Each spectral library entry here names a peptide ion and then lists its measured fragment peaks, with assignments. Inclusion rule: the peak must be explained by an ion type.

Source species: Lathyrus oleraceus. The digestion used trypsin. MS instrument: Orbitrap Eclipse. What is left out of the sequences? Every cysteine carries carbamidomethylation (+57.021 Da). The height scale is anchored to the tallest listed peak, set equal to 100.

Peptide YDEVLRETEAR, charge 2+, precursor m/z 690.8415
136.075=18 (imm Y)
158.092=4 (y1-NH3)
175.119=20 (y1)
229.129=5 (y2-NH3)
245.077=3 (int DE)
246.156=67 (y2)
251.102=7 (a2)
279.098=17 (b2)
344.145=3 (int DEV)
375.199=2 (y3)
381.199=2 (y6²⁺)
408.140=18 (b3)
437.740=3 (y7²⁺)
476.246=8 (y4)
479.213=3 (a4)
487.275=17 (y8²⁺)
507.208=5 (b4)
542.791=5 (y9-H2O²⁺)
543.281=2 (y9-NH3²⁺)
551.796=100 (y9²⁺)
587.278=2 (y5-H2O)
600.796=4 (y10-NH3²⁺)
605.289=11 (y5)
609.309=3 (y10²⁺)
681.835=10 (p-H2O²⁺)
682.328=11 (p-NH3²⁺)
744.362=14 (y6-NH3)
776.392=4 (b6)
857.442=30 (y7-NH3)
877.439=3 (a7)
905.434=5 (b7)
956.510=9 (y8-NH3)
978.485=2 (a8)
1006.481=3 (b8)
1085.553=7 (y9-NH3)
1107.526=14 (a9)
1117.512=2 (b9-H2O)
1135.521=44 (b9)
1178.562=4 (a10)
1200.579=6 (y10-NH3)
1206.557=8 (b10)
Match confidence: almost certain

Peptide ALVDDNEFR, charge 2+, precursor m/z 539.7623
86.096=29 (imm L/I)
120.081=1 (imm F)
157.133=85 (a2)
158.093=1 (y1-NH3)
175.119=7 (y1)
185.129=29 (b2)
185.165=6 (int LV-CO)
187.108=3 (int VD-CO)
213.160=2 (int LV)
215.103=4 (int VD)
284.198=2 (b3)
305.162=3 (y2-NH3)
322.188=13 (y2)
330.131=1 (int VDD)
447.703=2 (y7²⁺)
451.231=3 (y3)
474.148=2 (int DDNE)
548.247=2 (y4-NH3)
565.274=24 (y4)
663.274=2 (y5-NH3)
680.300=35 (y5)
777.318=3 (y6-H2O)
778.300=4 (y6-NH3)
795.326=100 (y6)
876.386=2 (y7-H2O)
877.367=2 (y7-NH3)
894.394=94 (y7)
1007.480=1 (y8)
Match confidence: almost certain